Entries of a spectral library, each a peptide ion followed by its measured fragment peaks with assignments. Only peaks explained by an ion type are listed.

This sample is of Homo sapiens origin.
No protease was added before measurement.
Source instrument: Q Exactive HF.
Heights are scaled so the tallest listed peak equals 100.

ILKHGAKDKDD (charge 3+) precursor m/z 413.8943
110.07 7 imm H
134.05 1 y1
195.09 1 internal HG
199.18 11 a2
227.18 1 b2
242.19 5 internal LK
244.13 2 internal KD
249.07 3 y2
266.16 2 internal KH
372.19 2 internal GAKD
377.17 4 y3
379.25 2 internal LKH
394.22 3 internal KHGA
474.32 1 b4-18
492.20 4 y4
620.29 4 y5
691.33 3 y6
730.34 3 y7-18
748.35 28 y7
867.40 7 y8-18
885.41 100 y8
995.49 5 y9-18
1013.51 29 y9
1108.58 7 y10-18
1126.59 58 y10
1239.67 13 parent
Match probability: 99%